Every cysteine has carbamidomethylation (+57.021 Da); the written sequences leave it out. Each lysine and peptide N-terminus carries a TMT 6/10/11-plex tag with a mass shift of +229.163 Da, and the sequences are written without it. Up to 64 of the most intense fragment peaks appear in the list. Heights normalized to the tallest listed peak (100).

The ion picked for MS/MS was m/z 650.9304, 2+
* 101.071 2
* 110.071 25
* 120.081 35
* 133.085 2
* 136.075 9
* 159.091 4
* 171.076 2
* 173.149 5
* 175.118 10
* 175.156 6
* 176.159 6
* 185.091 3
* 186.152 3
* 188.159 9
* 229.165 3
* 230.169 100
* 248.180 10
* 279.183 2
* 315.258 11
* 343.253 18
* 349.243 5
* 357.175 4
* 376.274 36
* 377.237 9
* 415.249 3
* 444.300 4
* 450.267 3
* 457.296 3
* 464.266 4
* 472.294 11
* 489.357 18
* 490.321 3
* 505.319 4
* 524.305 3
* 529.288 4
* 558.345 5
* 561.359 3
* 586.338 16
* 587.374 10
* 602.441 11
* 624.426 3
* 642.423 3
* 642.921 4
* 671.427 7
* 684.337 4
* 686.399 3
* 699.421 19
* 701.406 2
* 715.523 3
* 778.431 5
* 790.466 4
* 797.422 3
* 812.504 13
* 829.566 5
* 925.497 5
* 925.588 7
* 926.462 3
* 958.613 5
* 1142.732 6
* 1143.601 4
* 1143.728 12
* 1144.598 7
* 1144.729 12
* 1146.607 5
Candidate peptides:
1) LENLIIK 0.40
2) LENIILK 0.40
3) LENLILK 0.15
Neutral mass: 1299.846 Da
What each peak is for the leading candidate: 376.274: y1; 489.357: y2; 602.441: y3; 715.523: y4; 829.566: y5; 958.613: y6; 343.253: b1; 472.294: b2; 586.338: b3; 699.421: b4; 812.504: b5; 925.588: b6; 315.258: a1; 444.300: a2; 558.345: a3; 671.427: a4; 642.423: parent-NH3++; 357.175: int. ENL; 230.169: intact tag; 642.921: parent-NH3++ 13C

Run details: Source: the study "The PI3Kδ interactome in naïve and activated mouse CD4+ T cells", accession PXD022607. Sample: Mus musculus. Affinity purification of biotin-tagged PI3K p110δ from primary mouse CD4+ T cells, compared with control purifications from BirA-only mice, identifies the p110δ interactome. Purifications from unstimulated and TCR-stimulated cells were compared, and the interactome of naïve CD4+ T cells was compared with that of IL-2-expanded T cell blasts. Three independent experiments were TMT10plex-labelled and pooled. Sample conditions: material: CD4+ T cell blasts; extract: streptavidin affinity purification; mixed: p110δ-AviTag vs control pull-down, unstimulated vs TCR-stimulated. Cleaved with trypsin. The fragmentation method was HCD, and the measurements were made on Q Exactive Plus.